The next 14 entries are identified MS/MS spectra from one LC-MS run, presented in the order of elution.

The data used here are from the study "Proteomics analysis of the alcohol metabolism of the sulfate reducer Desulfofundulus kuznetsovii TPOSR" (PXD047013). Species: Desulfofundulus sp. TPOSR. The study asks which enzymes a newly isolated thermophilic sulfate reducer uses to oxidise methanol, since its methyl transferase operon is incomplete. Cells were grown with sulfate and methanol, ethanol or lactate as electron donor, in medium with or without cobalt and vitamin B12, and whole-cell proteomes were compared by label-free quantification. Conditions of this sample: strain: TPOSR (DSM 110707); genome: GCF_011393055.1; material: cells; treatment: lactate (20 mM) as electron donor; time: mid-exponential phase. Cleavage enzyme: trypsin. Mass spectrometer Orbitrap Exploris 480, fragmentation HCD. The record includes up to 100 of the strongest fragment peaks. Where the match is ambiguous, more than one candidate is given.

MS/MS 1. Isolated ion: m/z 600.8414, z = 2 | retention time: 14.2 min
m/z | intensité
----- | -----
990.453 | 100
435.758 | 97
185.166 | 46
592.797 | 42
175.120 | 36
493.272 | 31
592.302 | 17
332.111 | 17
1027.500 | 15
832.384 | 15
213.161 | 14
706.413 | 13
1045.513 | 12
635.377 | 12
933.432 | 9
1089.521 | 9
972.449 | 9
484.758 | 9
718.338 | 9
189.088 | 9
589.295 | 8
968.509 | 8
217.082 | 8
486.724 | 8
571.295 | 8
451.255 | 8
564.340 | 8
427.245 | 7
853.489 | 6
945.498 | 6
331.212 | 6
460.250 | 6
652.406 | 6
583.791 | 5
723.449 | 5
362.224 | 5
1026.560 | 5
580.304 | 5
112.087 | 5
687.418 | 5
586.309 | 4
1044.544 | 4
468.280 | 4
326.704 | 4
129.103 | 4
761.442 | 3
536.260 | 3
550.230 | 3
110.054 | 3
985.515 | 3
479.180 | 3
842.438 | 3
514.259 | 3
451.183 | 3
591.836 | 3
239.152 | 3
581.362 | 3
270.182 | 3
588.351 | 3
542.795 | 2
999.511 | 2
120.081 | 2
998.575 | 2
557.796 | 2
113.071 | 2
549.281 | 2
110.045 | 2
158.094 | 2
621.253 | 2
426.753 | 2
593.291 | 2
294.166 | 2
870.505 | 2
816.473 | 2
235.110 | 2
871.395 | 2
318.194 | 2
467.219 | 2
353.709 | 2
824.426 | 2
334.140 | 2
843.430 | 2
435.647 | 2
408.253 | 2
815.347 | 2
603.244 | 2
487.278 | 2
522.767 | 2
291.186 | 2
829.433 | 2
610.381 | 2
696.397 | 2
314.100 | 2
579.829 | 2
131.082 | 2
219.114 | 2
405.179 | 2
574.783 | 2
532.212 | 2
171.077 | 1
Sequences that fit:
#1 VREEVAASIAR, 0.90
Explained intensity: 10%; Bonds covered: 6 of 10; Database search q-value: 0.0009
Peak identities: y1 (175.12), y6 (588.35), y7 (687.42), y8 (816.47), y9 (945.50), b4 (514.26), b8 (842.44), b10 (1026.56), y1-NH3 (158.09), y10-NH3^2 (542.80), b2-NH3 (239.15), b8-H2O (824.43), precursor-H2O^2 (591.84), imm. R-NH3 (112.09)
Probably co-isolated: SEDFAALHRR (2+), giving b2 (217.08), b3 (332.11), y3 (468.28), b4 (479.18), y4 (581.36), b6 (621.25), y5 (652.41), y7 (870.51), b8 (871.40), b9 (1027.50)

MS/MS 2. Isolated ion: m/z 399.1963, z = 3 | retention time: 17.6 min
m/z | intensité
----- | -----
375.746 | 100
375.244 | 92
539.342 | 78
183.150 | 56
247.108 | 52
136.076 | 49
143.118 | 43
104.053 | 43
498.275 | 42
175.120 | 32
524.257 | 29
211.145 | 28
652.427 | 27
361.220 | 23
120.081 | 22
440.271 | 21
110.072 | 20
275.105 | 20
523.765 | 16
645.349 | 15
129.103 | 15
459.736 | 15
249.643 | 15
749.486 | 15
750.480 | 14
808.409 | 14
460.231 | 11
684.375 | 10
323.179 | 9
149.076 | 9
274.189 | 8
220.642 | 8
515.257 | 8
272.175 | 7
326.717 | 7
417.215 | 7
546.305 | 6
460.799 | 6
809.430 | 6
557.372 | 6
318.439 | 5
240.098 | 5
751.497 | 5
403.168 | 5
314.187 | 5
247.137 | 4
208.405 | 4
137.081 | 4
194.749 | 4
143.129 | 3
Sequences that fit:
#1 MQQYFHSVR, 0.99
Explained intensity: 35%; Bonds covered: 6 of 8; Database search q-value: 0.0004
Peak identities: y1 (175.12), y2 (274.19), y3 (361.22), y4 (498.28), y4^2 (249.64), y5 (645.35), y5^2 (323.18), y6 (808.41), y7-H2O^2 (459.74), y7-NH3^2 (460.23), y8-H2O^2 (523.77), y8-NH3^2 (524.26), imm. M (104.05), imm. H (110.07), imm. F (120.08), imm. Y (136.08), imm. Y+i (137.08)

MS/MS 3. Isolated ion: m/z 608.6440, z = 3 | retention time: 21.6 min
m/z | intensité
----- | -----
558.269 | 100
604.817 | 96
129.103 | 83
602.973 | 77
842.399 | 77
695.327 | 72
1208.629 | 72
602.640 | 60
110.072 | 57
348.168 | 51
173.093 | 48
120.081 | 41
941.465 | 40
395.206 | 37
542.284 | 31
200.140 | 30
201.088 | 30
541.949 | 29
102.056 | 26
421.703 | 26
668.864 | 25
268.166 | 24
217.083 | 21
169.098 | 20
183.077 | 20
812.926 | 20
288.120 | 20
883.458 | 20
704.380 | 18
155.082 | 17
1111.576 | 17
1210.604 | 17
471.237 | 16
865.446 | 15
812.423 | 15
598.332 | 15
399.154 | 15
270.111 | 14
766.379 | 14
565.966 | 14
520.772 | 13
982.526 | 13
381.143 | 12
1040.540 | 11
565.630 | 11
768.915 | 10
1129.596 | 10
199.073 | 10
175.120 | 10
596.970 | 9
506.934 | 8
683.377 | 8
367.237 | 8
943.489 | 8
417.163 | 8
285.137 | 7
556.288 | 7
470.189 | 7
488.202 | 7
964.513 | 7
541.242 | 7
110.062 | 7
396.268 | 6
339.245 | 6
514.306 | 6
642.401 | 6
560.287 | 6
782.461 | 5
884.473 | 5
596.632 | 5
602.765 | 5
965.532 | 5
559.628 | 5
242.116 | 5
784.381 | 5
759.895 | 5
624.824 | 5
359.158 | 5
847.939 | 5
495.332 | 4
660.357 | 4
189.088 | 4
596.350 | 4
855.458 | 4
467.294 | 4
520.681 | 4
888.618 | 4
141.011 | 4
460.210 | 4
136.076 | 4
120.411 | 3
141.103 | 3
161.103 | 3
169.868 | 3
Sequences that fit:
#1 EASEAKPAVVFHYGYR, 0.99
Explained intensity: 84%; Bonds covered: 14 of 15; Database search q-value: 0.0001
Peak identities: y1 (175.12), y3 (395.21), y4 (558.27), y5 (695.33), y5^2 (348.17), y6 (842.40), y6^2 (421.70), y7 (941.47), y7^2 (471.24), y8 (1040.54), y8^2 (520.77), y9 (1111.58), y9^2 (556.29), y10 (1208.63), y10^2 (604.82), y11^2 (668.86), y12^2 (704.38), y14^2 (812.42), y14^3 (541.95), y15^2 (847.94), y15^3 (565.63), b2 (201.09), b3 (288.12), b4 (417.16), b5 (488.20), b8 (784.38), b9 (883.46), b10 (982.53), b11 (1129.60), y4-NH3 (541.24), y11-NH3^2 (660.36), y13-H2O^2 (759.90), b2-H2O (183.08), b3-H2O (270.11), b4-H2O (399.15), b5-H2O (470.19), b8-H2O (766.38), b9-H2O (865.45), b10-H2O (964.51), b12-H2O^2 (624.82), a1 (102.06), a2 (173.09), a5 (460.21), a9 (855.46), precursor-H2O^3 (602.64), precursor-NH3^3 (602.97), internal PA-CO (141.10), internal PA (169.10), internal SE-CO (189.09), internal SE-H2O (199.07), internal AK (200.14), internal SE (217.08), internal PAV (268.17), internal FH (285.14), internal ASEA (359.16), internal PAVV (367.24), internal PAVVF (514.31), imm. H (110.07), imm. F (120.08), imm. Y (136.08), y14^3+i (542.28), y15^3+i (565.97), y14^2+i (812.93)

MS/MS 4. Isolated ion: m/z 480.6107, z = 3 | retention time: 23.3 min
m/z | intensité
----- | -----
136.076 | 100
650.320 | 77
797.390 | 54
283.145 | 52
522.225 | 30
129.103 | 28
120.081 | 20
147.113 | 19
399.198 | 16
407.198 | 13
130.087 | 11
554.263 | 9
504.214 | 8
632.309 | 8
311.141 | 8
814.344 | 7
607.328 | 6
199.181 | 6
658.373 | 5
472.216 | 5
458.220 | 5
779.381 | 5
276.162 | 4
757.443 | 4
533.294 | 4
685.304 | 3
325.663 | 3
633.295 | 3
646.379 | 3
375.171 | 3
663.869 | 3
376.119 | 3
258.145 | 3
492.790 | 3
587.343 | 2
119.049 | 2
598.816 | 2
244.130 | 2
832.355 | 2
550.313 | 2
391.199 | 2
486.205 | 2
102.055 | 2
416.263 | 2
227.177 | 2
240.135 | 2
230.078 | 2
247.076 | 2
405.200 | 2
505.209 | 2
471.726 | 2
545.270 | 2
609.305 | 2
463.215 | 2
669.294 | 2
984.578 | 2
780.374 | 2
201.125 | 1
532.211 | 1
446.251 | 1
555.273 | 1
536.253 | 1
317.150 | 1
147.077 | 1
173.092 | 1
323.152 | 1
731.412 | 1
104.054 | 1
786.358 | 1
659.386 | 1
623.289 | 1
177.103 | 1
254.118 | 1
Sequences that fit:
#1 ILNDGGLVAHFRK, 0.90
Explained intensity: 19%; Bonds covered: 8 of 12; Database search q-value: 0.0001
Peak identities: y1 (147.11), y4 (587.34), y5 (658.37), y6 (757.44), y9 (984.58), y9^2 (492.79), y10^2 (550.31), y11^2 (607.33), y12^2 (663.87), b2 (227.18), y1-H2O (129.10), y1-NH3 (130.09), y11-NH3^2 (598.82), a2 (199.18), imm. F (120.08)

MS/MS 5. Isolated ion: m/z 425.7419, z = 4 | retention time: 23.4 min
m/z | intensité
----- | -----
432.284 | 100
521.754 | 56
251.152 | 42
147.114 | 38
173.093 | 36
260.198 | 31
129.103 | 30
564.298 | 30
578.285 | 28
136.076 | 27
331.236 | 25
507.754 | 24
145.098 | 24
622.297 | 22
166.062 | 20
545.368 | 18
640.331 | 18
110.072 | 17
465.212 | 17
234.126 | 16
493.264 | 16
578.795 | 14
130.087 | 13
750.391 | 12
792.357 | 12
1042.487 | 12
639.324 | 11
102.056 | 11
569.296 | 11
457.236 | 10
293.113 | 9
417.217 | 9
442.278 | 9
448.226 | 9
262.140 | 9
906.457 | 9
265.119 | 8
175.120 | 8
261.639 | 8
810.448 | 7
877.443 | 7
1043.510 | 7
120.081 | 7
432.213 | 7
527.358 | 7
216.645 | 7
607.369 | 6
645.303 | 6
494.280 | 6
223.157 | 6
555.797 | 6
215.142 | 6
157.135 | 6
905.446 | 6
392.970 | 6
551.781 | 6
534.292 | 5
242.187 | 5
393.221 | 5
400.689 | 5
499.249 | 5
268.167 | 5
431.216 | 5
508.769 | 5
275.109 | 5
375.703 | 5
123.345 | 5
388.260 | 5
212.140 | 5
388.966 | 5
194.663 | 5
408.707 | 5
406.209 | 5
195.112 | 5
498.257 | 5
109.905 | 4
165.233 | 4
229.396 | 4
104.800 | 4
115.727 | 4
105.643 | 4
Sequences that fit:
#1 IHGGQEKYEIITALK, 0.99
Explained intensity: 56%; Bonds covered: 10 of 14; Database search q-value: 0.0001
Peak identities: y1 (147.11), y2 (260.20), y3 (331.24), y4 (432.28), y4^2 (216.65), y5 (545.37), b2 (251.15), b6 (622.30), b7 (750.39), b7^2 (375.70), b8^2 (457.24), b9^2 (521.75), y1-H2O (129.10), y1-NH3 (130.09), y2-H2O (242.19), y5-H2O (527.36), b8-H2O^2 (448.23), b10-H2O^2 (569.30), a2 (223.16), internal TA-CO (145.10), internal TA (173.09), internal IT (215.14), internal YE-CO (265.12), internal YE (293.11), internal KYEI (534.29), imm. E (102.06), imm. H (110.07), imm. Y (136.08)

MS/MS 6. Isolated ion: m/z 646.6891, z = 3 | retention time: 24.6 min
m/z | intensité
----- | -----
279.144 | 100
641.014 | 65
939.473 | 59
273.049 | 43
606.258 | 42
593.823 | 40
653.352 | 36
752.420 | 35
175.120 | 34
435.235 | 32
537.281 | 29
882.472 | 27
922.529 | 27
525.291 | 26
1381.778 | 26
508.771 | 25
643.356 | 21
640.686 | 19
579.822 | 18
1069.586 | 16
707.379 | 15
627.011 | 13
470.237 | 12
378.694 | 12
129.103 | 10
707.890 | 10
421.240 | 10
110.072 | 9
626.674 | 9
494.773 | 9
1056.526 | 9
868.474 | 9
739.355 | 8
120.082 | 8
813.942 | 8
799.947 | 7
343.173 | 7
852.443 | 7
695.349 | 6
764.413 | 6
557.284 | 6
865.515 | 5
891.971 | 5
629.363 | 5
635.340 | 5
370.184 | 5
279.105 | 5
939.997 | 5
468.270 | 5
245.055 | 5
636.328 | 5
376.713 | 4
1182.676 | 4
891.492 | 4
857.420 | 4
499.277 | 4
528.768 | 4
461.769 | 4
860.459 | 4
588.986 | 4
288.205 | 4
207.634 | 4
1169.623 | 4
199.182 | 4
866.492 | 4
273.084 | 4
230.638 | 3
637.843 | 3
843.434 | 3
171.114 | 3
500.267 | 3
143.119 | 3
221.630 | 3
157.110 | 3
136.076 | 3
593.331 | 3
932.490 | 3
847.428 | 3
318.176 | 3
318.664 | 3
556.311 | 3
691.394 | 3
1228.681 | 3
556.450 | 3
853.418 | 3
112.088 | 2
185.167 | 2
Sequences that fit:
#1 RREDQALFGIVQGGVHR, 0.99
Explained intensity: 66%; Bonds covered: 16 of 16; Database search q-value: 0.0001
Peak identities: y1 (175.12), y4 (468.27), y5 (525.29), y6 (653.35), y7 (752.42), y7^2 (376.71), y8 (865.52), y9 (922.53), y9^2 (461.77), y10 (1069.59), y11 (1182.68), y13 (1381.78), y13^2 (691.39), y16^2 (891.49), b2^2 (157.11), b3^2 (221.63), b4 (557.28), b4^2 (279.14), b5^2 (343.17), b6^2 (378.69), b7^2 (435.24), b8^2 (508.77), b9^2 (537.28), b10^2 (593.82), b11^2 (643.36), b12^2 (707.38), b14^2 (764.41), b15^2 (813.94), b16^2 (882.47), y6-NH3 (636.33), y6-NH3^2 (318.66), b6-NH3 (739.36), b6-NH3^2 (370.18), b7-NH3 (852.44), b9-NH3 (1056.53), b9-NH3^2 (528.77), b10-NH3 (1169.62), precursor-H2O^3 (640.69), precursor-NH3^3 (641.01), internal GI-CO (143.12), internal GI (171.11), imm. H (110.07), imm. R-NH3 (112.09), imm. F (120.08)

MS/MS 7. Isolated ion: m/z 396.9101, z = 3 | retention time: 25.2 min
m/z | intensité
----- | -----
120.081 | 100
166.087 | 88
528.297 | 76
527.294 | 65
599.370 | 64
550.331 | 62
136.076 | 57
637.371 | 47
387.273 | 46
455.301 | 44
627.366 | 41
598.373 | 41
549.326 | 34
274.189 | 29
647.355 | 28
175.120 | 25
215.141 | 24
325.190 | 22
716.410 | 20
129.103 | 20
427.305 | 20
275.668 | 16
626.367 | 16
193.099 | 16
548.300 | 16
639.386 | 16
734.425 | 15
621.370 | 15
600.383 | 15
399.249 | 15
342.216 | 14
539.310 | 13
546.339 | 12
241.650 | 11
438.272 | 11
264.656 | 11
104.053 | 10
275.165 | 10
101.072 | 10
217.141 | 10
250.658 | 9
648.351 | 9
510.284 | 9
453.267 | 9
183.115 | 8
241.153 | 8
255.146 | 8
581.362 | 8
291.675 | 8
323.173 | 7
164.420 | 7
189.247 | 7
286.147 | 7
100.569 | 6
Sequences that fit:
#1 KVNIPSYLVR, 0.99
Explained intensity: 29%; Bonds covered: 7 of 9; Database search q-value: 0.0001
Peak identities: y1 (175.12), y2 (274.19), y3 (387.27), y5 (637.37), y6 (734.43), b3 (342.22), b4 (455.30), b6 (639.39), y6-H2O (716.41), b3-NH3 (325.19), b4-NH3 (438.27), b6-H2O (621.37), a4 (427.31), imm. Y (136.08)

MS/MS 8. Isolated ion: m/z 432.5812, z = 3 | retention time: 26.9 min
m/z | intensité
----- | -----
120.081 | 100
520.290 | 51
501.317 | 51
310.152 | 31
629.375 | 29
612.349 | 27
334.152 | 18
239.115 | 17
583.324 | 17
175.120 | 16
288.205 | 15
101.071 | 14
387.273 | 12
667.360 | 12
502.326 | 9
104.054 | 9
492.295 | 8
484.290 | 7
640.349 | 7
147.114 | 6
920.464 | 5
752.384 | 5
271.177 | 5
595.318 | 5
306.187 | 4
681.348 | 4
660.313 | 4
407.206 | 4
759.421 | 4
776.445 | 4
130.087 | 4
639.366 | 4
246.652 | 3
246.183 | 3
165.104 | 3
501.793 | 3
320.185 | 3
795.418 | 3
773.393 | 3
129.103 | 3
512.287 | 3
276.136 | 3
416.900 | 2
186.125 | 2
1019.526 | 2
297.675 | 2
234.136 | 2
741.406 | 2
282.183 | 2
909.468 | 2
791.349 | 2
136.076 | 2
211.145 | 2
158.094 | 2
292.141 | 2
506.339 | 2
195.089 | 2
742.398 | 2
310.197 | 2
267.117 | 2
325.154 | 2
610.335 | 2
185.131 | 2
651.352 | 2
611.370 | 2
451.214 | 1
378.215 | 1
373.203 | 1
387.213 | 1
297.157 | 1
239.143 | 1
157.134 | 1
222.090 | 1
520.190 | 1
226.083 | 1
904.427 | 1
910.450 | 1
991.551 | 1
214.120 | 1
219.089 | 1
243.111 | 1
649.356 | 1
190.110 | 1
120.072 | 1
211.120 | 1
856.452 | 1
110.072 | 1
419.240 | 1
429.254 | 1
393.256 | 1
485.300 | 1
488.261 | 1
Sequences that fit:
#1 THAPLFQNVLR, 0.99
Explained intensity: 71%; Bonds covered: 9 of 10; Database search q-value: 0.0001
Peak identities: y1 (175.12), y2 (288.21), y3 (387.27), y4 (501.32), y5 (629.38), y6 (776.45), b2 (239.12), b3 (310.15), b4 (407.21), b5 (520.29), b6 (667.36), b7 (795.42), b8 (909.47), y1-NH3 (158.09), y2-NH3 (271.18), y4-NH3 (484.29), y5-NH3 (612.35), y6-NH3 (759.42), b3-H2O (292.14), a2 (211.12), a5 (492.30), a6 (639.37), internal NV-CO (186.13), internal PL (211.15), internal NV (214.12), internal QN (243.11), internal FQ (276.14), internal APL (282.18), internal HAPL (419.24), internal APLF (429.25), imm. Q (101.07), imm. H (110.07), imm. F (120.08)

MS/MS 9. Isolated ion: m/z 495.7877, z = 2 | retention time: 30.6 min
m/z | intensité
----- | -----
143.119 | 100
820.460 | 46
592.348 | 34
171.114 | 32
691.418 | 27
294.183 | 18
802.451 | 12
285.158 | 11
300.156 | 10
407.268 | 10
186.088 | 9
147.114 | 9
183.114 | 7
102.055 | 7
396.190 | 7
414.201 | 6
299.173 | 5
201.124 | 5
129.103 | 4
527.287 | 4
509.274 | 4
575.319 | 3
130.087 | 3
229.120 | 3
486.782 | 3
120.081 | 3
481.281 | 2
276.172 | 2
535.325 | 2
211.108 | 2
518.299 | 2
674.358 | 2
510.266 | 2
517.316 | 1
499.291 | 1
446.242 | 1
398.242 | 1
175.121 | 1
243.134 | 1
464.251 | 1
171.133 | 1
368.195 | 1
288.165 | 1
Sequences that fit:
#1 GIEVGQIFK, 0.99
Explained intensity: 92%; Bonds covered: 7 of 8; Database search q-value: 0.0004
Peak identities: y1 (147.11), y2 (294.18), y3 (407.27), y4 (535.33), y5 (592.35), y6 (691.42), y7 (820.46), b2 (171.11), b3 (300.16), y1-H2O (129.10), y1-NH3 (130.09), y2-H2O (276.17), y4-H2O (517.32), y4-NH3 (518.30), y5-NH3 (575.32), y5-NH3^2 (288.17), y7-H2O (802.45), a2 (143.12), precursor-H2O^2 (486.78), internal GQ (186.09), internal EV-CO (201.12), internal EV-H2O (211.11), internal EV (229.12), internal IE (243.13), internal VGQ (285.16), internal GQI (299.17), internal VGQI (398.24), internal EVGQ (414.20), internal GQIF (446.24), imm. E (102.06), imm. F (120.08)

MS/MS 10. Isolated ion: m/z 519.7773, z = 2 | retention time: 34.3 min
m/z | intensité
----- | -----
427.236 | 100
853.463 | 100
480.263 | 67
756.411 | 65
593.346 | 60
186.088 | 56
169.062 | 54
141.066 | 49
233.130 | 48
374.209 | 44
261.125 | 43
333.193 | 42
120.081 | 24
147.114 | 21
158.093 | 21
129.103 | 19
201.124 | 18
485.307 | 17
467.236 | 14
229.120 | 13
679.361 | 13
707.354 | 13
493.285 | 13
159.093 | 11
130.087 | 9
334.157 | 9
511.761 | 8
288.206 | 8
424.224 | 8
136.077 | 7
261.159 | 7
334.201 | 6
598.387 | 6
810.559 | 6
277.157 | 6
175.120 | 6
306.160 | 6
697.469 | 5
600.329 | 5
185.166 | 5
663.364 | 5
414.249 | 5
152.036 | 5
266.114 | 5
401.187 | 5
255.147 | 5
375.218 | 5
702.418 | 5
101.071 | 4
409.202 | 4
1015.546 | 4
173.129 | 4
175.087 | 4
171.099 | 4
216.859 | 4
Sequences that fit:
#1 ANPYIFWK, 0.99
Explained intensity: 77%; Bonds covered: 6 of 7; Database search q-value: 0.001
Peak identities: y1 (147.11), y2 (333.19), y3 (480.26), y4 (593.35), y5 (756.41), y6 (853.46), y6^2 (427.24), b2 (186.09), y1-H2O (129.10), y1-NH3 (130.09), b2-NH3 (169.06), b3-NH3 (266.11), a2 (158.09), a3 (255.15), internal PY-CO (233.13), internal PY (261.13), internal IF (261.16), internal YI (277.16), internal FW-CO (306.16), internal FW (334.16), internal PYI (374.21), internal YIF (424.22), internal PYIFW (707.35), imm. F (120.08), imm. Y (136.08), imm. W (159.09)

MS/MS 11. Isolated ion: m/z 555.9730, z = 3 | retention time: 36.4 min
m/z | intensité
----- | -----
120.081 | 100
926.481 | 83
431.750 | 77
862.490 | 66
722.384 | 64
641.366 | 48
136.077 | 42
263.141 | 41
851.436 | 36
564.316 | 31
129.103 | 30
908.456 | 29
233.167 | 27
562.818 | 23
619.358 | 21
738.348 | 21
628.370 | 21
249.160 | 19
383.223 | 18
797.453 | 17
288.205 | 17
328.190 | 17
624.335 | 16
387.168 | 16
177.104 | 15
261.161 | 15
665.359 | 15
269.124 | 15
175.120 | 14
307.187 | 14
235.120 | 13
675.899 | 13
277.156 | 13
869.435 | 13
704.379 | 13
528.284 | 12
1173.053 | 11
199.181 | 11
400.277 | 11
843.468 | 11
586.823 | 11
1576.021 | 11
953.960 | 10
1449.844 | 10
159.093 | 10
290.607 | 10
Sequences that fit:
#1 GDKVQLVGFGTFEIR, 0.99
Explained intensity: 43%; Bonds covered: 9 of 14; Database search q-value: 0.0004
Peak identities: y1 (175.12), y2 (288.21), y4 (564.32), y5 (665.36), y6 (722.38), y8 (926.48), b5 (528.28), b6 (641.37), b8 (797.45), y6-H2O (704.38), y7-H2O (851.44), y8-H2O (908.46), b6-NH3 (624.34), imm. F (120.08)

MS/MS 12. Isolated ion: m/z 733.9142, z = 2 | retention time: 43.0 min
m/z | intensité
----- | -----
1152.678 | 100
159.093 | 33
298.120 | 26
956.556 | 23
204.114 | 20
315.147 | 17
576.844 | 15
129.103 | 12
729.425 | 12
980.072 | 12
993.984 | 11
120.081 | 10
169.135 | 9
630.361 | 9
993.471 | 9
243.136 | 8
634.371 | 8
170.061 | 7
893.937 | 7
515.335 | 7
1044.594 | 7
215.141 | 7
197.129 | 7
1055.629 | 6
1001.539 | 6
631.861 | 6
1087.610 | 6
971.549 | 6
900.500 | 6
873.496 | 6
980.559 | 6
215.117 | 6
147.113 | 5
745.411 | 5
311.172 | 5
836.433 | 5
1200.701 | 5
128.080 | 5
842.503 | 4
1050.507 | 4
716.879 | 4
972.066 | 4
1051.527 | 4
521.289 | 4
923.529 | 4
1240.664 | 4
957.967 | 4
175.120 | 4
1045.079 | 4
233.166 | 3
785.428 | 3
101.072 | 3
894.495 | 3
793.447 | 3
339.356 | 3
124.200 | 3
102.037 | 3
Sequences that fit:
#1 WQPVNLVDIINR, 0.99
Explained intensity: 54%; Bonds covered: 8 of 11; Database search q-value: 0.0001
Peak identities: y1 (175.12), y4 (515.34), y5 (630.36), y6 (729.43), y7 (842.50), y8 (956.56), y9 (1055.63), y10 (1152.68), y10^2 (576.84), b2 (315.15), y11-H2O^2 (631.86), b2-NH3 (298.12), internal PV-CO (169.14), internal PV (197.13), internal PVN (311.17), imm. Q (101.07), imm. W (159.09)

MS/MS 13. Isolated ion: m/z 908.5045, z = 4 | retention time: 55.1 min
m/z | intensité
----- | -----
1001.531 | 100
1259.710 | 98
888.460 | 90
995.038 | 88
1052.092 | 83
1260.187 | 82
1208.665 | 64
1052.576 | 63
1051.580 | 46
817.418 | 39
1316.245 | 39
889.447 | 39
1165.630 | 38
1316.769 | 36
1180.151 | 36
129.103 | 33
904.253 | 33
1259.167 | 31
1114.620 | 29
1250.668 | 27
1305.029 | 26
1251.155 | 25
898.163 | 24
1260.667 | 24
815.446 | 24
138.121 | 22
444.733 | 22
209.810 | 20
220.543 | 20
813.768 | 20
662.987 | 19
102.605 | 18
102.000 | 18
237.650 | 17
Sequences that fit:
#1 KAM[+15.9949]LEDIAILTGGTVISEELGLKLDKATIDMLGR, 0.90
Explained intensity: 48%; Bonds covered: 9 of 33; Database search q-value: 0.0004
Peak identities: y18^2 (995.04), y19^2 (1051.58), y22^2 (1180.15), y23^2 (1208.67), y24^2 (1259.17), b7 (817.42), b8 (888.46), b8^2 (444.73), b9 (1001.53), b10 (1114.62), b30^3 (1052.58), y24-NH3^2 (1250.67), precursor-NH3^4 (904.25)

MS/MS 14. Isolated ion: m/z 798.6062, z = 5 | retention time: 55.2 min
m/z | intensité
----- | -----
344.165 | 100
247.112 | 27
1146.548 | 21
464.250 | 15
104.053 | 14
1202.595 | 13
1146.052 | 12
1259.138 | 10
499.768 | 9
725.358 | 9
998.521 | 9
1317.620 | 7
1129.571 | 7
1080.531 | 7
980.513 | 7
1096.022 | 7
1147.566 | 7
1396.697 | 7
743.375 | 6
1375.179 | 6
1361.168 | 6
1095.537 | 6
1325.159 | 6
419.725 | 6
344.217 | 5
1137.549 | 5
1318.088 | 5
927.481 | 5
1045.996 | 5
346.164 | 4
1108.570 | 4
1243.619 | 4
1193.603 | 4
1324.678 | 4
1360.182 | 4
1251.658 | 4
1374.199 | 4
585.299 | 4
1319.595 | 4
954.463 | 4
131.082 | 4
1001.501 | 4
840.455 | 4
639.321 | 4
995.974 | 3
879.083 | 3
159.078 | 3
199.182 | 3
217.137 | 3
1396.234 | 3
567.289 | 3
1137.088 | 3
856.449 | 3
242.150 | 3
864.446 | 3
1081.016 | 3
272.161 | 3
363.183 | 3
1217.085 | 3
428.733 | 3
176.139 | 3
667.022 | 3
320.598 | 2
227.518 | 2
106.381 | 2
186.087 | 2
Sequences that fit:
#1 SALQNAASIAAMILTTETLVAEKPEKEKDTGMGGGMPPM, 0.90
Explained intensity: 47%; Bonds covered: 12 of 38; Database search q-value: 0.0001
Peak identities: y2 (247.11), y3 (344.17), y25^2 (1317.62), b2 (159.08), b3 (272.16), b6 (585.30), b8 (743.38), b9 (856.45), b10 (927.48), b11 (998.52), b12 (1129.57), b28^3 (980.51), b6-H2O (567.29), b7-NH3 (639.32), b8-H2O (725.36), a2 (131.08), internal NA (186.09), internal LQ (242.15), imm. M (104.05)